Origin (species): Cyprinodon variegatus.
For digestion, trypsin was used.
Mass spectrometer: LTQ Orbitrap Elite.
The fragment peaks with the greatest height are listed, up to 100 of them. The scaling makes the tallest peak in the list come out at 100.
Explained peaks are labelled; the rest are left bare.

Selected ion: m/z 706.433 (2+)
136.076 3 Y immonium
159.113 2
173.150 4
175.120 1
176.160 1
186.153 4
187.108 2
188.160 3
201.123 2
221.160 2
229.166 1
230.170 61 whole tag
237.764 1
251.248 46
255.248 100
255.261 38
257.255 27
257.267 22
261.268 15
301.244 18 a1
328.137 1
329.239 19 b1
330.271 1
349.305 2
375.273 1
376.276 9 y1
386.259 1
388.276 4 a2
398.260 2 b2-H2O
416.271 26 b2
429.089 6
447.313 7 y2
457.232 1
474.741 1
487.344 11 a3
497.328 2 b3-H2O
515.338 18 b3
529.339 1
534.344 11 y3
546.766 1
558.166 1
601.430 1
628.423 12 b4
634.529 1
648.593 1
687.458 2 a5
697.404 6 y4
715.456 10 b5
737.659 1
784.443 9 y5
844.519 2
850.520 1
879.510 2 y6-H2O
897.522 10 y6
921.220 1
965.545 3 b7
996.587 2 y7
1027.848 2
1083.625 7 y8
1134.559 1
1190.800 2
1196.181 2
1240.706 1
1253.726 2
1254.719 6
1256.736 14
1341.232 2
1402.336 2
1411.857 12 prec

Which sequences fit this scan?
  [+229.1629]-VSVLSYSAK[+229.1629] (99%)

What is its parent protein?
Delta-aminolevulinic acid dehydratase (A0A3Q2CRZ6), residues 193 to 201.

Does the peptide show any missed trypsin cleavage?
The peptide contains none.

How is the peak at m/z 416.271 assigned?
m/z 416.271 = b2; the first 2 residues (VS), charge 1+.

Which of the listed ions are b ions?
b1, b2, b3, b4, b5 and b7.